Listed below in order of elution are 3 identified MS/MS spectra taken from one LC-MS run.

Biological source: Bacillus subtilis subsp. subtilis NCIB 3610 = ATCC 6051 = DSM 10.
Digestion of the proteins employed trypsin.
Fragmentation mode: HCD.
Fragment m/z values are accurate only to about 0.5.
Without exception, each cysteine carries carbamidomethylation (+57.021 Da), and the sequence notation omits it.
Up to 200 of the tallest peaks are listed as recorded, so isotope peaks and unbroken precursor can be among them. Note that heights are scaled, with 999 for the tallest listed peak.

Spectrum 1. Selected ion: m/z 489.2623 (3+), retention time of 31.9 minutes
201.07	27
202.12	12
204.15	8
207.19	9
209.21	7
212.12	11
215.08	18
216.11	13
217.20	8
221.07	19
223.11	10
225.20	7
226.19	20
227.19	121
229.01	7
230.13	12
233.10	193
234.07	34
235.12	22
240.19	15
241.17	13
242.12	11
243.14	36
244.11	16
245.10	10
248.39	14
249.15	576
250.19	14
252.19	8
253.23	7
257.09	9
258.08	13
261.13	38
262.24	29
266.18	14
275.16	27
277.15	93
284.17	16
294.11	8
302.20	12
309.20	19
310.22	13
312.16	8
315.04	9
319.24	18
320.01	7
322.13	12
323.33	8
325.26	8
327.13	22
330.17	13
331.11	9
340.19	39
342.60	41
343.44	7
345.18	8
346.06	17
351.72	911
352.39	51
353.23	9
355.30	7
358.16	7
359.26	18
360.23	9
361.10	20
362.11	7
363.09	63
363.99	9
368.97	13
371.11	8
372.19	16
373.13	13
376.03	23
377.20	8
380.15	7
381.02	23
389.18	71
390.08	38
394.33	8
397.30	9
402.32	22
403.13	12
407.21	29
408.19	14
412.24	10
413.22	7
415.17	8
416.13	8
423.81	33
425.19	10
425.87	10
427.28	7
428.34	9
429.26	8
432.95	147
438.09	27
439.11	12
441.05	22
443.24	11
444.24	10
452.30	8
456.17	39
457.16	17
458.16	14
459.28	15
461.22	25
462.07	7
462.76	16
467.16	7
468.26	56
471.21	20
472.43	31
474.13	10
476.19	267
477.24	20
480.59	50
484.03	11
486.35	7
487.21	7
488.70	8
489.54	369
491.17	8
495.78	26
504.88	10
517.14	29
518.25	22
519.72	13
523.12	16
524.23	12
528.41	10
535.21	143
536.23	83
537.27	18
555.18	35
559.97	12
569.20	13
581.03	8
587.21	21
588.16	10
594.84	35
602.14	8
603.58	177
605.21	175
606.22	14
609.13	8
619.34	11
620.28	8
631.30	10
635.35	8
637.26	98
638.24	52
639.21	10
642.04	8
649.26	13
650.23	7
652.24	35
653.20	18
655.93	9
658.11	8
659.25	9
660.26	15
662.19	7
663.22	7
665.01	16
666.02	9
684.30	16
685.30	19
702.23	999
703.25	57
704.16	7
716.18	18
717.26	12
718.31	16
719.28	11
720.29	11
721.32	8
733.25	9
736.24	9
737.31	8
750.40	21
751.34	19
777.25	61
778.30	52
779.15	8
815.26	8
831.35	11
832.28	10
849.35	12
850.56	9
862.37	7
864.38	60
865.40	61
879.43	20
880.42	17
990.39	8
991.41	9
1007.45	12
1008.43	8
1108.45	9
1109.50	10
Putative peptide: M(ox)LPTQEITFNKK
Match confidence: 90%
Could also be: none
Modifications: oxidation on M1 | Protein match: Sporulation protein YdcC (ydcC, P96619)
Explained peaks: {"233.10": "a(2)", "603.58": "y(10)++", "637.26": "y(5)", "389.18": "y(3)", "638.24": "y(5) isotope", "340.19": "b(3)-H2O", "261.13": "b(2)", "243.14": "b(2)-H2O", "275.16": "y(2)", "587.21": "b(5)", "750.40": "y(6)", "879.43": "y(7)", "588.16": "b(5) isotope"}

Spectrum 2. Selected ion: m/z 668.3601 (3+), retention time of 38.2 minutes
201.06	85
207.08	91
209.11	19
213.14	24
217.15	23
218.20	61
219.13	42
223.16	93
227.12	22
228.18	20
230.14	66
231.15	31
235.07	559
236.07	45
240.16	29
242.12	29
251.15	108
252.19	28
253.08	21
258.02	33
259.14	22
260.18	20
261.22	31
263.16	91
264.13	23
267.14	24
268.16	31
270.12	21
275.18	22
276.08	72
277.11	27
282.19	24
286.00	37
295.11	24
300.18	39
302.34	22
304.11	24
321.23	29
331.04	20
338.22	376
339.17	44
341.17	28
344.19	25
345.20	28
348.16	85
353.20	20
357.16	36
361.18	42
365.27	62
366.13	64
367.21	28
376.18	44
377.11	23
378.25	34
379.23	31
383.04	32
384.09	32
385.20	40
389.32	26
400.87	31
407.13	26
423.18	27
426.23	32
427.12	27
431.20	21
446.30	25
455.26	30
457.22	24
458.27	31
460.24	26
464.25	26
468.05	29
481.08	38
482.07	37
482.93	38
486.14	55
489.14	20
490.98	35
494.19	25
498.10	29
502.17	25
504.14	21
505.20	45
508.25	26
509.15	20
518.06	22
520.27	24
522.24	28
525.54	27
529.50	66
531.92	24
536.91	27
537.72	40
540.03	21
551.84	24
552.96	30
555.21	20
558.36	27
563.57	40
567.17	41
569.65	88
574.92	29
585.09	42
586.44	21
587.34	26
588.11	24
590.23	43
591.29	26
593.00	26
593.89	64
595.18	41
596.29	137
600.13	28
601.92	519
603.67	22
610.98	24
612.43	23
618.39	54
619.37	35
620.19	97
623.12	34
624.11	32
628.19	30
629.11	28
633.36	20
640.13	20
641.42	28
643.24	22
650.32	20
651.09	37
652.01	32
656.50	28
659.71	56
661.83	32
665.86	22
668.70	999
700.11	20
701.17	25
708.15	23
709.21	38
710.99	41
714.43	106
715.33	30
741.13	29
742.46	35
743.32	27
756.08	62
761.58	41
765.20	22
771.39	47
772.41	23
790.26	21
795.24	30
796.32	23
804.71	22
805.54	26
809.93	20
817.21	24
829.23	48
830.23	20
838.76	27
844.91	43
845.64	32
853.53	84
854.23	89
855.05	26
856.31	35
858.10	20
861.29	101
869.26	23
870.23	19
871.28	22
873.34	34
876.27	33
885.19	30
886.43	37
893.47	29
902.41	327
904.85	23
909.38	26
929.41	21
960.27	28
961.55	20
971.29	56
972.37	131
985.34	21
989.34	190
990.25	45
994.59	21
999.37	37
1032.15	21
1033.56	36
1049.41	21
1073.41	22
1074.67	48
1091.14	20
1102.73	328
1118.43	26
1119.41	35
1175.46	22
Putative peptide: VTPPSTVFAAYNHLETKK
Match confidence: 90%
Could also be: none
Modifications: none | Protein match: Cephalosporin-C deacetylase (cah, P94388)
Explained peaks: {"601.92": "y(16)+++", "902.41": "y(16)++", "569.65": "y(15)+++", "201.06": "b(2)", "853.53": "y(15)++", "486.14": "b(10)++", "618.39": "y(5)", "505.20": "y(4)", "275.18": "y(2)"}

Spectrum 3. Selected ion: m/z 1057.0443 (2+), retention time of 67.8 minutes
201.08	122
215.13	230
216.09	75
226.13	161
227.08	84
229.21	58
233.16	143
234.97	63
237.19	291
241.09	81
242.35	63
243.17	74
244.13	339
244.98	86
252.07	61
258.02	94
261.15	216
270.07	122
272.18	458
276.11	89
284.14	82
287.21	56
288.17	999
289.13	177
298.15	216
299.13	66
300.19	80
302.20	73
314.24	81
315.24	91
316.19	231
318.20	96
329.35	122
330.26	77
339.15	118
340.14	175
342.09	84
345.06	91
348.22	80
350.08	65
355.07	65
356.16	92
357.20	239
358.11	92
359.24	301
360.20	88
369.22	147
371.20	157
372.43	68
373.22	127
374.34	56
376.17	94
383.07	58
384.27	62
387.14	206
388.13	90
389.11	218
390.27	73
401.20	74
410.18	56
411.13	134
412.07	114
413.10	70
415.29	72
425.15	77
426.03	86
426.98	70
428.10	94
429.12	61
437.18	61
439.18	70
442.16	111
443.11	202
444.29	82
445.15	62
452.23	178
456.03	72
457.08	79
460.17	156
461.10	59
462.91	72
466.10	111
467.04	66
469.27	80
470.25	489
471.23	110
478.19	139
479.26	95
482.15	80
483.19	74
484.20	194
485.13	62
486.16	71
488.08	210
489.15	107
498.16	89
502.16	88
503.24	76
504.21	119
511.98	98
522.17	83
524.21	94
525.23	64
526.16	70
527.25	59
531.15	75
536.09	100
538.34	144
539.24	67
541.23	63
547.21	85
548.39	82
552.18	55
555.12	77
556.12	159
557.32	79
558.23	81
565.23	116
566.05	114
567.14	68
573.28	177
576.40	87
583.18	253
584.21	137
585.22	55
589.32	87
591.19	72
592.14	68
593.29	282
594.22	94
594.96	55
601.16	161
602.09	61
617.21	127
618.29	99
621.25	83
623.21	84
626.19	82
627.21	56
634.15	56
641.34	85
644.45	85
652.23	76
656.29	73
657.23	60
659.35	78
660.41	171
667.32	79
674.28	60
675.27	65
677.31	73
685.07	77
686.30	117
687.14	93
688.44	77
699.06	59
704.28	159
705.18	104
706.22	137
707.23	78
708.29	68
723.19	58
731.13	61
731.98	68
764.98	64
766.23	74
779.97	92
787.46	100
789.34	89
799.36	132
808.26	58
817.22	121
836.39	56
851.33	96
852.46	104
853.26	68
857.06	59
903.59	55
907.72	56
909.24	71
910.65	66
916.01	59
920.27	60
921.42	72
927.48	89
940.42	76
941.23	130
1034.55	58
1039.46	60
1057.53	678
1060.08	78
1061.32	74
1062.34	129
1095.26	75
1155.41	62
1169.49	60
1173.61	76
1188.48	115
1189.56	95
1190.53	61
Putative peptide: TADVTLSQEDISFIDKLFA
Match confidence: 90%
Could also be: none
Modifications: none | Protein match: Aldo-keto reductase IolS (iolS, P46336)
Explained peaks: {"288.17": "b(3)", "470.25": "b(5)-H2O", "359.24": "a(4)", "237.19": "y(2)", "593.29": "y(5)", "583.18": "b(6)-H2O", "488.08": "b(5)", "387.14": "b(4)", "573.28": "a(6)", "660.41": "a(7)", "601.16": "b(6)", "460.17": "a(5) or y(4)-H2O", "369.22": "b(4)-H2O", "478.19": "y(4)", "706.22": "y(6)", "799.36": "b(8)-NH3", "270.07": "b(3)-H2O", "471.23": "b(5)-H2O isotope", "594.22": "y(5) isotope", "927.48": "b(9)-H2O", "707.23": "y(6) isotope", "1173.61": "b(11)", "940.42": "y(8)", "350.08": "y(3)", "602.09": "b(6) isotope"}